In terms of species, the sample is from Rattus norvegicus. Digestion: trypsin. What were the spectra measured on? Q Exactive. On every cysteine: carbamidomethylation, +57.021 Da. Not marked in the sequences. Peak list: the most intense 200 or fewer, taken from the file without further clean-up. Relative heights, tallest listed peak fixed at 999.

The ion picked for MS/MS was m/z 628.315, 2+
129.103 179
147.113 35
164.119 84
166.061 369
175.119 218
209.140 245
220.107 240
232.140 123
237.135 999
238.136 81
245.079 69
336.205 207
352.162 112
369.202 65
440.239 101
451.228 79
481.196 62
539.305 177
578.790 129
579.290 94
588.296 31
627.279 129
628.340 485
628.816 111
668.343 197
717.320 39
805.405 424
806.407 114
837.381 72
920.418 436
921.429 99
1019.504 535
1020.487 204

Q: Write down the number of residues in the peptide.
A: It contains 11 residues.

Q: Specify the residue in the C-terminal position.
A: Residue: arginine (R).

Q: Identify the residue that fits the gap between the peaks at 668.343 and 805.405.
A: For a gap of 137.062, the match is histidine (H), with residue mass 137.059.

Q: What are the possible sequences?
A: VHVDHEVAHGR
Probability correct: 99%

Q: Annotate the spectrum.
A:
y1	175.119
a2	209.140
y2	232.140
b2	237.135
b2 isotope	238.136
b3	336.205
int HVD	352.162
y3	369.202
y4	440.239
b4	451.228
y5	539.305
y10++	578.790
y10++ isotope	579.290
b5	588.296
y6	668.343
b6	717.320
y7	805.405
y7 isotope	806.407
y8	920.418
y8 isotope	921.429
y9	1019.504

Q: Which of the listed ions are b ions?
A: b2, b3, b4, b5 and b6.

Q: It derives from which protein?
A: Elongator complex protein 1 (Elp1, Q8VHU4), residues 1150 to 1160.

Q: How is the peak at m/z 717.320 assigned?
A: Ion: b6. m/z: 717.320. Corresponds to the first 6 residues (VHVDHE), charge 1+.

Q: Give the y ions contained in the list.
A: y1, y2, y3, y4, y5, y6, y7, y8, y9 and y10.